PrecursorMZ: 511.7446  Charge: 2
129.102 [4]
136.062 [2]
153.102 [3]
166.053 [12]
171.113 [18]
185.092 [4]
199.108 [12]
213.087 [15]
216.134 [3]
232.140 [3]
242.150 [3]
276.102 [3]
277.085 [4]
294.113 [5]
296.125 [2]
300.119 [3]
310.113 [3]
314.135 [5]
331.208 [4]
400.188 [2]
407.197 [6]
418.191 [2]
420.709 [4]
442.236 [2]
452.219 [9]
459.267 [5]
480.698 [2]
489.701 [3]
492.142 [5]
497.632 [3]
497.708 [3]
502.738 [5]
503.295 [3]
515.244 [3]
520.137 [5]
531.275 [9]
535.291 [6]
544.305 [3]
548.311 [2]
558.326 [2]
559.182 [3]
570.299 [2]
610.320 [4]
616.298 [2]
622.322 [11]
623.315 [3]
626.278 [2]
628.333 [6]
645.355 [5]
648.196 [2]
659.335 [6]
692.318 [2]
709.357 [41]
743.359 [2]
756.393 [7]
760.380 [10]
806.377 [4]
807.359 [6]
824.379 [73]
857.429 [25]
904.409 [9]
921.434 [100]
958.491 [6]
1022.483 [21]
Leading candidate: TPDSSKLQM[Oxidation]
P(correct): 99%
Alternatives: none
PTMs: oxidation on M9 | Molecular formula: C41H71N11O17S | Monoisotopic mass: 1021.4750 Da | Precursor error: -0.4 ppm | Explained intensity: 81% | Cleavages seen: 8 of 8 | From protein: Lysine-specific demethylase 5A (KDM5A, P29375) | Protein positions: 868-876 | Order not fixed by the main ion series: none
Ion assignments:
129.102 [4] unassigned
136.062 [2] unassigned
153.102 [3] unassigned
166.053 [12] y1
171.113 [18] a2
185.092 [4] internal PD-CO
199.108 [12] b2
213.087 [15] internal PD
216.134 [3] internal SK
232.140 [3] unassigned
242.150 [3] internal LQ
276.102 [3] y2-H2O
277.085 [4] y2-NH3
294.113 [5] y2
296.125 [2] b3-H2O
300.119 [3] internal PDS
310.113 [3] unassigned
314.135 [5] b3
331.208 [4] unassigned
400.188 [2] unassigned
407.197 [6] y3
418.191 [2] internal DSSK
420.709 [4] b8-NH3(2+)
442.236 [2] unassigned
452.219 [9] y8-H2O(2+)
459.267 [5] unassigned
480.698 [2] unassigned
489.701 [3] unassigned
492.142 [5] unassigned
497.632 [3] unassigned
497.708 [3] unassigned
502.738 [5] precursor-H2O(2+)
503.295 [3] unassigned
515.244 [3] internal PDSSK
520.137 [5] unassigned
531.275 [9] unassigned
535.291 [6] y4
544.305 [3] unassigned
548.311 [2] unassigned
558.326 [2] y5-CH4SO
559.182 [3] unassigned
570.299 [2] unassigned
610.320 [4] unassigned
616.298 [2] b6
622.322 [11] y5
623.315 [3] unassigned
626.278 [2] unassigned
628.333 [6] internal PDSSKL
645.355 [5] y6-CH4SO
648.196 [2] unassigned
659.335 [6] unassigned
692.318 [2] unassigned
709.357 [41] y6
743.359 [2] unassigned
756.393 [7] unassigned
760.380 [10] y7-CH4SO
806.377 [4] y7-H2O
807.359 [6] y7-NH3
824.379 [73] y7
857.429 [25] b8
904.409 [9] y8-NH3
921.434 [100] y8
958.491 [6] unassigned
1022.483 [21] precursor

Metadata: The sample comes from Homo sapiens. Sample conditions: strain: C1R.B*35:01; material: B-lymphoblastoid cells; genotype: transfected with HLA-B*35:01; treatment: uninfected; extract: HLA class I peptides immunopurified with W6/32 antibody; fraction: pool 1. Protease: none. Instrument used: Q Exactive.